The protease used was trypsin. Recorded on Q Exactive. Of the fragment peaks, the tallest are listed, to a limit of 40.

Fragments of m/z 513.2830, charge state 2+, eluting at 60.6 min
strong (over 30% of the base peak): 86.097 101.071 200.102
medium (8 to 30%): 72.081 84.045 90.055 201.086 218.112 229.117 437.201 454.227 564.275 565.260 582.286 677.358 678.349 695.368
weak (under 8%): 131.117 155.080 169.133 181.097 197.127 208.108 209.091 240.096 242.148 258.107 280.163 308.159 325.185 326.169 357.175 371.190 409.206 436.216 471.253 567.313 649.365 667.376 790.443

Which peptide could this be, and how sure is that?
QPVEQLLQA 99%

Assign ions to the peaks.
y1 at 90.055, y2 at 218.112, b3 at 325.185, b4 at 454.227, b5 at 582.286, b6 at 695.368, y2-H2O at 200.102, y2-NH3 at 201.086, b2-H2O at 208.108, b2-NH3 at 209.091, b3-NH3 at 308.159, b4-H2O at 436.216, b4-NH3 at 437.201, b5-H2O at 564.275, b5-NH3 at 565.260, b6-H2O at 677.358, b7-H2O at 790.443, a1 at 101.071, a6 at 667.376, internal PV-CO at 169.133, internal PV at 197.127, internal VE at 229.117, internal EQ-H2O at 240.096, internal QL at 242.148, internal EQ at 258.107, internal PVE at 326.169, internal VEQ at 357.175, internal EQL at 371.190, internal PVEQL at 567.313, immonium V at 72.081, immonium E-H2O at 84.045, immonium L/I at 86.097

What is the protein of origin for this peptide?
Metallo-beta-lactamase domain-containing protein (NITMOv2_1319, A0A0K2GAX6), residues 190 to 198.

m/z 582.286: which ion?
Ion b5 is the peak at m/z 582.286: the first 5 residues (QPVEQ), charge 1+.